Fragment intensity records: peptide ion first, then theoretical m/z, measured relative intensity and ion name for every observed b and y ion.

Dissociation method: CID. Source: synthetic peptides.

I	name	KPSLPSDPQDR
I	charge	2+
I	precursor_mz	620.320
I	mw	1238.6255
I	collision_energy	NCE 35
Peak m/z     intensity    label
175.119      7            y1+
226.155      84           b2+
262.166      2            b5++
290.146      2            y2+
313.187      4            b3+
359.162      1            y6++
363.195      4            b7++
407.688      14           y7++
418.204      2            y3+
426.271      92           b4+
464.230      16           y8++
507.746      2            y9++
515.257      1000         y4+
523.324      4            b5+
533.264      3            b10++
556.273      127          y10++
610.356      9            b6+
630.284      3            y5+
717.316      15           y6+
725.383      685          b7+
814.369      380          y7+
822.436      1            b8+
927.453      49           y8+
950.494      4            b9+
1014.485     140          y9+
1065.521     61           b10+
1111.538     57           y10+
$$$$

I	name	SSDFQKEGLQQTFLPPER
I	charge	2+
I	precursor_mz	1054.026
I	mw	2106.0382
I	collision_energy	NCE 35
Peak m/z     intensity    label
401.214      50           y3+
437.167      30           b4+
496.738      8            b9++
498.267      1000         y4+
558.296      5            y9++
565.225      36           b5+
611.351      133          y5+
643.349      4            y11++
675.320      14           b12++
693.320      22           b6+
758.420      79           y6+
771.917      102          y13++
805.396      61           b14++
822.363      143          b7+
859.467      149          y7+
879.384      36           b8+
902.449      8            b16++
966.971      96           b17++
966.994      96           y16++
987.526      155          y8+
992.468      129          b9+
1010.510     59           y17++
1115.584     179          y9+
1120.527     67           b10+
1228.668     62           y10+
1248.585     47           b11+
1285.690     416          y11+
1349.633     27           b12+
1414.733     326          y12+
1496.702     92           b13+
1542.828     80           y13+
1609.786     702          b14+
1670.886     21           y14+
1706.838     26           b15+
1803.891     1            b16+
1817.954     2            y15+
1932.934     41           b17+
1932.981     41           y16+
$$$$

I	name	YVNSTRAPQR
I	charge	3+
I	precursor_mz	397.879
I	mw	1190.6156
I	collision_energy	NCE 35
Peak m/z     intensity    label
175.119      2            y1+
200.619      1            y3++
236.137      26           y4++
263.139      104          b2+
303.178      1            y2+
314.188      3            y5++
361.185      6            b6++
364.712      9            y6++
377.182      13           b3+
400.230      1            y3+
408.228      52           y7++
445.230      1            b8++
464.214      4            b4+
465.249      1000         y8++
471.267      10           y4+
509.259      1            b9++
514.783      96           y9++
565.262      1            b5+
721.363      1            b6+
792.400      1            b7+
$$$$

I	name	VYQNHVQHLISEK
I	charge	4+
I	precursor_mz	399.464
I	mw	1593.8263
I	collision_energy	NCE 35
Peak m/z     intensity    label
147.113      5            y1+
182.097      1            y3++
238.639      1            y4++
242.810      1            y6+++
263.139      36           b2+
276.155      1            y2+
295.181      16           y5++
318.519      1            y8+++
321.653      10           b5++
363.187      29           y3+
364.205      21           y9+++
371.188      5            b6++
391.198      9            b3+
427.740      12           y7++
435.217      1            b7++
440.567      9            b11+++
444.905      203          y11+++
476.271      32           y4+
477.274      33           y8++
483.581      5            b12+++
499.260      1000         y12+++
503.746      52           b8++
560.288      14           b9++
589.356      11           y5+
602.825      34           y10++
616.830      3            b10++
642.299      3            b5+
660.346      6            b11++
666.855      7            y11++
726.414      5            y6+
741.368      1            b6+
854.473      1            y7+
869.426      1            b7+
953.541      1            y8+
1090.600     1            y9+
$$$$

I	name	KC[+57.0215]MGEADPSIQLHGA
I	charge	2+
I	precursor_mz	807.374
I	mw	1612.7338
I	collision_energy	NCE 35
Peak m/z     intensity    label
284.135      96           y3+
289.133      20           b2+
363.201      11           y7++
397.219      44           y4+
420.173      17           b3+
445.181      3            b8++
469.241      2            y9++
477.195      16           b4+
525.278      67           y5+
545.239      10           b10++
569.280      9            y11++
606.237      75           b5+
609.268      31           b11++
638.362      38           y6+
663.311      7            y13++
665.810      54           b12++
677.275      131          b6+
725.394      87           y7+
734.340      507          b13++
743.327      237          y14++
762.850      252          b14++
792.302      1000         b7+
$$$$

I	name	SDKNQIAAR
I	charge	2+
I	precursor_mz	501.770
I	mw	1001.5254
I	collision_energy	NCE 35
Peak m/z     intensity    label
175.119      45           y1+
203.066      10           b2+
215.642      3            y4++
223.106      2            b4++
246.156      40           y2+
279.672      4            y5++
287.135      19           b5++
317.193      198          y3+
331.161      26           b3+
343.677      15           b6++
379.196      13           b7++
400.741      331          y7++
430.277      127          y4+
445.204      1000         b4+
458.254      70           y8++
558.336      164          y5+
573.263      42           b5+
672.379      434          y6+
686.347      87           b6+
757.384      20           b7+
800.474      31           y7+
828.421      29           b8+
915.501      5            y8+
$$$$

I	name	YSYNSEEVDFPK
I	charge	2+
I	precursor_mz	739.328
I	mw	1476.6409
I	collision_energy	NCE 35
Peak m/z     intensity    label
244.166      229          y2+
251.103      115          b2+
367.690      7            y6++
391.234      473          y3+
414.166      43           b3+
432.211      12           y7++
506.261      416          y4+
528.209      159          b4+
532.748      16           y9++
605.329      900          y5+
614.280      955          y10++
615.241      162          b5+
657.796      151          y11++
734.372      71           y6+
744.284      13           b6+
863.415      517          y7+
873.326      99           b7+
950.447      1000         y8+
972.395      127          b8+
1064.490     946          y9+
1087.422     452          b9+
1227.553     673          y10+
1234.490     352          b10+
1314.585     136          y11+
1331.543     23           b11+
$$$$

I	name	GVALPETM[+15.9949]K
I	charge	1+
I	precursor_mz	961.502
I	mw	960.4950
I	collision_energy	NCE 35
Peak m/z     intensity    label
294.148      12           y2+
341.218      16           b4+
395.196      79           y3+
438.271      9            b5+
524.238      5            y4+
567.314      38           b6+
621.291      1000         y5+
668.361      75           b7+
734.375      185          y6+
805.412      167          y7+
815.397      117          b8+
904.481      38           y8+
$$$$